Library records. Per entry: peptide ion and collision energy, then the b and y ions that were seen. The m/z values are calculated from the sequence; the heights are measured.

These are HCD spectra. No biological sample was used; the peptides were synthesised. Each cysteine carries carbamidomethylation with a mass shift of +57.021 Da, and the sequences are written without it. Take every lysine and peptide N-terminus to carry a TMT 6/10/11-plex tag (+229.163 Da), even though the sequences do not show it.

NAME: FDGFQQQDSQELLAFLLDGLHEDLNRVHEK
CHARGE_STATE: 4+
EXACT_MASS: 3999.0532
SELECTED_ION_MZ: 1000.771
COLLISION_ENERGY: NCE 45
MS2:
376.2757:56 [y1]
377.2386:17 [b1]
492.2656:51 [b2]
505.3183:22 [y2]
549.2870:64 [b3]
562.8405:15 [y7++]
620.3540:8 [y8++]
642.3773:25 [y3]
684.8753:3 [y9++]
696.3555:100 [b4]
741.4457:12 [y4]
753.4047:13 [y10++]
824.4140:98 [b5]
838.4575:31 [y12++]
895.9709:9 [y13++]
952.4726:59 [b6]
1009.0551:5 [y15++]
1080.5311:29 [b7]
1082.5892:8 [y16++]
1124.6737:18 [y7]
1195.5581:36 [b8]
1239.7007:10 [y8]
1368.7433:8 [y9]
1505.8022:8 [y10]
1539.6913:4 [b11]
1675.9077:4 [y12]

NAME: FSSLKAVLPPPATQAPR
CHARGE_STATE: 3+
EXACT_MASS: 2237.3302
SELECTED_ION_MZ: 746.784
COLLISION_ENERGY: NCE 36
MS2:
175.1190:8 [y1]
272.1717:4 [y2]
343.2088:2 [y3]
370.7061:4 [y7++]
377.2386:4 [b1]
419.2325:13 [y8++]
464.2707:4 [b2]
467.7589:12 [y9++]
511.3260:16 [b5++]
546.8445:43 [b6++]
551.3027:3 [b3]
572.3151:2 [y5]
596.3787:81 [b7++]
643.3522:2 [y6]
652.9208:83 [b8++]
664.3867:5 [b4]
701.4471:6 [b9++]
740.4050:16 [y7]
787.9826:3 [y13++]
837.4577:25 [y8]
844.5247:3 [y14++]
884.5423:2 [b13++]
888.0406:2 [y15++]
931.5567:6 [y16++]
934.5105:100 [y9]
1021.6447:4 [b5]
1047.5946:22 [y10]
1092.6818:5 [b6]
1146.6630:11 [y11]
1191.7501:11 [b7]
1217.7001:7 [y12]
1304.8342:10 [b8]

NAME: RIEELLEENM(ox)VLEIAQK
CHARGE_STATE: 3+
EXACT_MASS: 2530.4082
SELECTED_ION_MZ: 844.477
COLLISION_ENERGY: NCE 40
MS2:
314.7026:5 [b3++]
376.2757:56 [y1]
379.2239:18 [b4++]
386.2713:7 [b1]
435.7660:14 [b5++]
492.3080:19 [b6++]
499.3554:1 [b2]
504.3343:36 [y2]
556.8293:39 [b7++]
575.3714:68 [y3]
621.3506:55 [b8++]
628.3979:9 [b3]
678.3721:100 [b9++]
688.4555:32 [y4]
751.8898:29 [b10++]
757.4406:14 [b4]
801.4240:5 [b11++]
817.4981:26 [y5]
870.5247:12 [b5]
930.5822:19 [y6]
983.6087:10 [b6]
1029.6505:3 [y7]
1112.6512:12 [b7]
1241.6938:7 [b8]
1355.7368:8 [b9]

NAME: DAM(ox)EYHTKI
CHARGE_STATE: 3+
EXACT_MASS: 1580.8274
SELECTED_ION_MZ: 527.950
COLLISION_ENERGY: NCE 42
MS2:
345.1971:21 [b1]
364.2368:14 [y4++]
416.2343:45 [b2]
445.7685:3 [y5++]
489.3598:62 [y2]
496.7209:3 [b6++]
547.2448:1 [b7++]
563.2697:21 [b3]
590.4075:100 [y3]
692.3123:31 [b4]
727.4664:18 [y4]
855.3756:9 [b5]
890.5297:3 [y5]
1019.5723:1 [y6]

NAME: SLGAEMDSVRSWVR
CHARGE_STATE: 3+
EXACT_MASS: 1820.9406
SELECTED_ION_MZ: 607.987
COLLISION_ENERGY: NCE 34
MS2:
175.1190:57 [y1]
445.2538:100 [y7++]
558.3448:14 [b4]
568.2875:29 [y9++]
687.3875:43 [b5]
933.4549:29 [b7]

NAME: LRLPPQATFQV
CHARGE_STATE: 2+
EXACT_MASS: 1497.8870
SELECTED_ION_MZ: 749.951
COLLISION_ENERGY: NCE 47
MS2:
118.0863:10 [y1]
246.1448:5 [y2]
343.2543:23 [b1]
403.7761:45 [b5++]
467.8054:100 [b6++]
499.3554:62 [b2]
503.3240:29 [b7++]
553.8478:11 [b8++]
612.4395:12 [b3]
806.5450:5 [b5]
887.4622:4 [y8]
934.6036:18 [b6]
1005.6407:5 [b7]
1106.6884:4 [b8]